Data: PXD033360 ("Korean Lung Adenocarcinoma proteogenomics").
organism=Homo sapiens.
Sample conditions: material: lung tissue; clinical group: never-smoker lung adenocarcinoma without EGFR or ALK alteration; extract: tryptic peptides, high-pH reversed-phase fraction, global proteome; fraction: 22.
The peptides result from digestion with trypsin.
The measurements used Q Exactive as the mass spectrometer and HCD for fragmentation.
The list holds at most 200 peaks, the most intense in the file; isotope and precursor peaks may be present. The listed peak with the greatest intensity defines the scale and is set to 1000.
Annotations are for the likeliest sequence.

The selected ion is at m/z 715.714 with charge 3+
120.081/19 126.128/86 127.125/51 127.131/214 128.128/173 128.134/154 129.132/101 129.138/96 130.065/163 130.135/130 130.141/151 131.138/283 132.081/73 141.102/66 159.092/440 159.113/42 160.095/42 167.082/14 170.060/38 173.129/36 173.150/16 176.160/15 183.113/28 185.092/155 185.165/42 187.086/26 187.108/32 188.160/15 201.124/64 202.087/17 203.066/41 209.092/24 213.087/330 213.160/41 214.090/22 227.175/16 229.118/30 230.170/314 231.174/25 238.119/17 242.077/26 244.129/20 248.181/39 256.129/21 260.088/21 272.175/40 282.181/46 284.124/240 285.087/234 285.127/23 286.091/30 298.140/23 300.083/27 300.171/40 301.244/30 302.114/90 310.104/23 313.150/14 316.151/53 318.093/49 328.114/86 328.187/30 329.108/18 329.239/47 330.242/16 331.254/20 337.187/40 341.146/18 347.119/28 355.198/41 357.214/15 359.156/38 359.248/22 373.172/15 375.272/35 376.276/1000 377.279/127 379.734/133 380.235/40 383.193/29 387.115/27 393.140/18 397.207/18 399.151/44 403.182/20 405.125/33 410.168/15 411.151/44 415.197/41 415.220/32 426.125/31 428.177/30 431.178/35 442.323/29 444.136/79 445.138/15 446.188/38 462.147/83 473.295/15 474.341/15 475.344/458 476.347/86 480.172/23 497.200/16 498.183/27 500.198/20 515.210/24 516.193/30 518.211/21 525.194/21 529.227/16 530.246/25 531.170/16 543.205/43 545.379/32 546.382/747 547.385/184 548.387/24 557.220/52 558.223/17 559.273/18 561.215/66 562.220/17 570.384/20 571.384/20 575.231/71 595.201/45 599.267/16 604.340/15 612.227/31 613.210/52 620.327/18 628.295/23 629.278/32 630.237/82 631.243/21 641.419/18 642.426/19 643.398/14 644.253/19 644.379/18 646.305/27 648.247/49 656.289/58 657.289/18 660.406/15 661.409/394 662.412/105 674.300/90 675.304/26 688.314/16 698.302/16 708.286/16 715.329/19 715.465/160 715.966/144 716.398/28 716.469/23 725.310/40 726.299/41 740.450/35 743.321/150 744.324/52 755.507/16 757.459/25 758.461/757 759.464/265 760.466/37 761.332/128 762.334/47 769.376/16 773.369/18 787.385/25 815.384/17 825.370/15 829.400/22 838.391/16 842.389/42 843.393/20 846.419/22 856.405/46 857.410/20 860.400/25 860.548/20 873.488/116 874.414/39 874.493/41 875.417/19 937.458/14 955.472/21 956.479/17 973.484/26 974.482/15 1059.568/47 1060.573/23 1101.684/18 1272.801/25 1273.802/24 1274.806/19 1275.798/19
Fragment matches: y1 at 376.276, y2 at 475.344, y3 at 546.382, y4 at 661.409, y5 at 758.461, y5 2+ at 379.734, y6 at 873.488, y7 at 1059.568, b2 at 201.124, b4 at 357.214, b6 at 559.273, b7 at 646.305, b8 at 761.332, b9 at 874.414, b10 at 973.484, y1-NH3 at 359.248, y4-H2O at 643.398, y4-NH3 at 644.379, y5-H2O at 740.450, b2-H2O at 183.113, b3-H2O at 282.181, b7-H2O at 628.295, b8-H2O at 743.321, b9-H2O at 856.405, b10-H2O at 955.472, a2 at 173.129, a9 at 846.419, SV-CO internal at 159.113, DP-CO internal at 185.092, LV-CO internal at 185.165, SV internal at 187.108, SD internal at 203.066, DP internal at 213.087, LV internal at 213.160, DL internal at 229.118, GSD-H2O internal at 242.077, SVG internal at 244.129, GSD internal at 260.088, IW-CO internal at 272.175, PDA internal at 284.124, SDL-H2O internal at 298.140, DSD-H2O internal at 300.083, IW internal at 300.171, WD internal at 302.114, SDL internal at 316.151, DSD internal at 318.093, DPD internal at 328.114, DLV internal at 328.187, GSDS internal at 347.119, VGSD internal at 359.156, PDAV internal at 383.193, DPDA internal at 399.151, SDSD internal at 405.125, IWD internal at 415.197, SDLV internal at 415.220, DSDL internal at 431.178, W immonium at 159.092, whole tag at 230.170, reporter at 126.128, reporter at 127.125, reporter at 127.131, reporter at 128.128, reporter at 128.134, reporter at 129.132, reporter at 129.138, reporter at 130.135, reporter at 130.141, reporter at 131.138, W immonium iso1 at 160.095, DP internal iso1 at 214.090, whole tag iso1 at 231.174, PDA internal iso1 at 285.127, y1 iso1 at 377.279, y5 2+ iso1 at 380.235, y2 iso1 at 476.347, y3 iso1 at 547.385, y3 iso2 at 548.387, y4 iso1 at 662.412, b8-H2O iso1 at 744.324, y5 iso1 at 759.464, y5 iso2 at 760.466, b8 iso1 at 762.334, b9-H2O iso1 at 857.410, y6 iso1 at 874.493, b9 iso1 at 875.417, b10-H2O iso1 at 956.479, b10 iso1 at 974.482, y7 iso1 at 1060.573
ID: ISVGSDSDLVIWDPDAVK[TMT6plex]
Confidence in the match: almost certain, 99%
Mods: a TMT 6/10/11-plex tag on K18 | Formula: C93[13C]4H154N21[15N]O32 | Explained intensity: 72% | Cleavages seen: 14 of 17 | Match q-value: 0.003 | Protein's organism: Homo sapiens